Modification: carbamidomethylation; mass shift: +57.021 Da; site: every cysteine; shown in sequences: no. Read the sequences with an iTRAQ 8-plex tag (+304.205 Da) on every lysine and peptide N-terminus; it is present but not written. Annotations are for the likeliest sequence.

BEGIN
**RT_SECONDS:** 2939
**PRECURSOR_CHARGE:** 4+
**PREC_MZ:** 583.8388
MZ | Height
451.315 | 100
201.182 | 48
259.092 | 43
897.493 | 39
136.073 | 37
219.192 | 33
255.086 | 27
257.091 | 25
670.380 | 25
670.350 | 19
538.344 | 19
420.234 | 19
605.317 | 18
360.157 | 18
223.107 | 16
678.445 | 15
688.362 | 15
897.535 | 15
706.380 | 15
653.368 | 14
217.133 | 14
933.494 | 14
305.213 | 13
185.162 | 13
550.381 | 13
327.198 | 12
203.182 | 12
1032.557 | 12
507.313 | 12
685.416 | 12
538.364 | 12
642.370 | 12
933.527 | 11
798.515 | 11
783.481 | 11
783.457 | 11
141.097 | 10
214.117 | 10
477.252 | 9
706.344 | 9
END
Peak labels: 451.315: y1, 897.493: b5, 136.073: imm. Y, 670.380: b3, 360.157: internal PFD, 678.445: y4, 305.213: tag ion, 550.381: y2, 507.313: b2, 642.370: a3, 783.457: b4
Rank 1: TTYLNPFDATLLGAVK
Assignment confidence: 0.90
Mods: only the fixed ones
Formula: C94[13C]14H174N24[15N]2O30
Calculated monoisotopic mass: 2331.3300 Da
Mass error: -1.7 ppm
Bonds covered: 7 of 15
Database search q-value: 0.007
Order not shown by the fragments: T1-T2, P6-L12, G13-A14

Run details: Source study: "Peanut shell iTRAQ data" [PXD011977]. The sample was prepared from Arachis hypogaea. Sample details: run type: fraction series; material: shell; extract: high-pH reversed-phase peptide fraction; itraq channels: mixed treatment conditions. The digestion used trypsin. Data were collected on TripleTOF 5600.